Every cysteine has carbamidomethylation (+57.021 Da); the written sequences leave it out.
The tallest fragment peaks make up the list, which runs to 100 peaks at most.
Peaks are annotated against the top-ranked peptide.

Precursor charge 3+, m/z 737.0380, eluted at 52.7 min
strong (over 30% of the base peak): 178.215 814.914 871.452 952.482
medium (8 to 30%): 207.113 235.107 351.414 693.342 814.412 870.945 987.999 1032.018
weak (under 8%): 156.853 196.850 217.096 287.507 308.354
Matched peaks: 693.342: y12^2 | 814.412: y13^2 | 870.945: y14^2 | 952.482: y15^2 | 987.999: y16^2 | 235.107: b2 | 217.096: b2-H2O | 207.113: a2 | 814.914: y13^2 isotope | 871.452: y14^2 isotope
Best candidate: FSAYIK[+114.0429]NSRPEANEALER, probability 90%
PTMs: a diglycine remnant of ubiquitin on K6; Formula: C95H149N29O32; Calculated monoisotopic mass: 2208.0923 Da; Precursor mass error: -0.1 ppm; Cleavages seen: 5 of 17; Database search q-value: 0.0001; Protein's organism: Homo sapiens; Measured neutral mass: 2208.092 Da

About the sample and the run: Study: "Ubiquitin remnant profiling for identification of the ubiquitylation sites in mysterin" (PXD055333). The sample under study is from Homo sapiens. Experimental condition: strain: HEK293T; material: cells; genotype: mysterin RING finger and ATPase mutant (H4014N/K2426A/K2775A) overexpression; extract: K-ε-GG ubiquitin remnant peptide enrichment. enzyme=trypsin. Spectra were recorded on Orbitrap Fusion Lumos using HCD fragmentation.